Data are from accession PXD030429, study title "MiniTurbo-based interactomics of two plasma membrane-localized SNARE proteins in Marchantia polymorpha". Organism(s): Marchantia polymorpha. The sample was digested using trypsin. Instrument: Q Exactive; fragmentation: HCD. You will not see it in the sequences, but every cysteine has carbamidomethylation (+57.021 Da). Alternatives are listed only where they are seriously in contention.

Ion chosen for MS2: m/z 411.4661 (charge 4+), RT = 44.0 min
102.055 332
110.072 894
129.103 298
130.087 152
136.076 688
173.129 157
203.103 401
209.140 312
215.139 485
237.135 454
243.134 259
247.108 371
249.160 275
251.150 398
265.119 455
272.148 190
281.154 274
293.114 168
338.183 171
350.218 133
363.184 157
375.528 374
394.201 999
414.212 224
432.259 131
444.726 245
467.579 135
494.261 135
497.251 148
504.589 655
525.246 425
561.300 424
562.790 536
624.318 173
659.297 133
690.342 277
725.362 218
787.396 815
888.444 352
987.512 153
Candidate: IEYLHVTPEEREK
Certainty: very strong, 99%
Monoisotopic mass: 1641.8362 Da
Precursor mass error: -0.6 ppm
Cleavages seen: 8 of 12
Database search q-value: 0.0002
Peak identities:
102.055 332 Imm-E
110.072 894 Imm-H
129.103 298 y1-H2O
130.087 152 y1-NH3
136.076 688 Imm-Y
173.129 157 unassigned
203.103 401 unassigned
209.140 312 int HV-CO
215.139 485 a2
237.135 454 int HV
243.134 259 b2
247.108 371 unassigned
249.160 275 unassigned
251.150 398 int LH
265.119 455 int EY-CO
272.148 190 y4-H2O 2+
281.154 274 y4 2+
293.114 168 int EY
338.183 171 int HVT
350.218 133 int LHV
363.184 157 unassigned
375.528 374 y9 3+
394.201 999 y6 2+
414.212 224 int YLH
432.259 131 y3
444.726 245 y7 2+
467.579 135 y11 3+
494.261 135 y8 2+
497.251 148 unassigned
504.589 655 unassigned
525.246 425 unassigned
561.300 424 y4
562.790 536 y9 2+
624.318 173 unassigned
659.297 133 unassigned
690.342 277 y5
725.362 218 unassigned
787.396 815 y6
888.444 352 y7
987.512 153 y8